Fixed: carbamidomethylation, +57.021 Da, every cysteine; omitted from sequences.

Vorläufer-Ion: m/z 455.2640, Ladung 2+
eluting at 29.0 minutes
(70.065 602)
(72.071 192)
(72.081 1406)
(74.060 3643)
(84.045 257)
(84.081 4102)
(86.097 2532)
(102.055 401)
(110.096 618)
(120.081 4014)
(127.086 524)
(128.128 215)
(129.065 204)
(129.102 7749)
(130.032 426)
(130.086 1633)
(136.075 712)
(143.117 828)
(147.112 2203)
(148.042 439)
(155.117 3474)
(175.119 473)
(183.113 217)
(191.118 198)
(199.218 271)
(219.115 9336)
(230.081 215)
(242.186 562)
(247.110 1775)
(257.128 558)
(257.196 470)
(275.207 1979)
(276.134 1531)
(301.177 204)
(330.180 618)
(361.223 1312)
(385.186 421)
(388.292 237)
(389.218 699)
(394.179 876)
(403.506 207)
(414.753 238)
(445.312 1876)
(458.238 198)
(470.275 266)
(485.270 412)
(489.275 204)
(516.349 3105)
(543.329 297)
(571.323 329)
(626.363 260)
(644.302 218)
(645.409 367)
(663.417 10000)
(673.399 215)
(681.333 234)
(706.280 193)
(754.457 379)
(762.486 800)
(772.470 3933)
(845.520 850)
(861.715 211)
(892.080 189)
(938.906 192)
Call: M(ox)VFAGLKK
Match confidence: 99%
Mass error: -2.1 ppm | Backbone bonds with an ion: 7 of 7 | Protein match: Cytochrome c-like protein (Q15EU2) | Position in protein: 85-92 | Species: Schistosoma mansoni | Precursor neutral mass: 908.513 Da | Order not fixed by the main ion series: none
Interpreted peaks:
(70.065 602) none
(72.071 192) none
(72.081 1406) immonium V
(74.060 3643) none
(84.045 257) none
(84.081 4102) immonium K-NH3
(86.097 2532) immonium L/I
(102.055 401) none
(110.096 618) none
(120.081 4014) immonium F
(127.086 524) none
(128.128 215) none
(129.065 204) AG internal
(129.102 7749) y1-H2O
(130.032 426) none
(130.086 1633) y1-NH3
(136.075 712) none
(143.117 828) none
(147.112 2203) y1
(148.042 439) none
(155.117 3474) none
(175.119 473) none
(183.113 217) b2-CH4SO
(191.118 198) none
(199.218 271) none
(219.115 9336) a2
(230.081 215) none
(242.186 562) LK internal
(247.110 1775) b2
(257.128 558) none
(257.196 470) y2-H2O
(275.207 1979) y2
(276.134 1531) FAG internal
(301.177 204) none
(330.180 618) b3-CH4SO
(361.223 1312) none
(385.186 421) none
(388.292 237) y3
(389.218 699) FAGL internal
(394.179 876) b3
(403.506 207) none
(414.753 238) none
(445.312 1876) y4
(458.238 198) b5-CH4SO
(470.275 266) none
(485.270 412) none
(489.275 204) none
(516.349 3105) y5
(543.329 297) none
(571.323 329) b6-CH4SO
(626.363 260) none
(644.302 218) none
(645.409 367) none
(663.417 10000) y6
(673.399 215) none
(681.333 234) none
(706.280 193) none
(754.457 379) none
(762.486 800) y7
(772.470 3933) none
(845.520 850) none
(861.715 211) none
(892.080 189) none
(938.906 192) none

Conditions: Taxonomy: Schistosoma mansoni. Experimental condition: material: esophageal fragment of adult worm; time: adult, 45 days after mouse infection. Digestion of the proteins employed trypsin. The mass spectrometer used for acquisition was Q Exactive HF.